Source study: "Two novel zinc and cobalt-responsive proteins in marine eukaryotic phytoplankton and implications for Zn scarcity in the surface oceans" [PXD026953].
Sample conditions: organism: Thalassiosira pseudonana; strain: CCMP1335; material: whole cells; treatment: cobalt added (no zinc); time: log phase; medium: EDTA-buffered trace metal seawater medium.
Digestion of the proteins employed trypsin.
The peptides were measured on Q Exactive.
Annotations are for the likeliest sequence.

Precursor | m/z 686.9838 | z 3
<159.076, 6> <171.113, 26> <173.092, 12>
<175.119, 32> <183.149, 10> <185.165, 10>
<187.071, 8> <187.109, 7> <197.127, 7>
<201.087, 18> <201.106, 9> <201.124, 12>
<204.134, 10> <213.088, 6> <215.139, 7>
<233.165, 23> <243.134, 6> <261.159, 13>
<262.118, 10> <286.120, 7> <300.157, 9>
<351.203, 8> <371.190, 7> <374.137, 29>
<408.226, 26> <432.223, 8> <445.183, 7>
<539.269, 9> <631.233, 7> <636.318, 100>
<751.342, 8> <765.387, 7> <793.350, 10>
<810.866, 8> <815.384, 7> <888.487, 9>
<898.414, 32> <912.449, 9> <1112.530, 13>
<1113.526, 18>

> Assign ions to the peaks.
y6 at 636.318, y8 at 898.414, PEM[Oxidation] internal at 374.137, b2 at 171.113, y4 at 408.226, FN internal at 262.118, y2 at 204.134, y5 at 539.269, GE internal at 187.071, y7 at 751.342, b4 at 432.223, y3 at 351.203, y2-NH3 at 187.109, PMG internal at 286.120, DP internal at 213.088, GE-CO internal at 159.076

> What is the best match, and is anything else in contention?
VAFNPEM[Oxidation]AGEVFDPMGFGK
Conf.: 0.99

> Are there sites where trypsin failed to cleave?
There are none.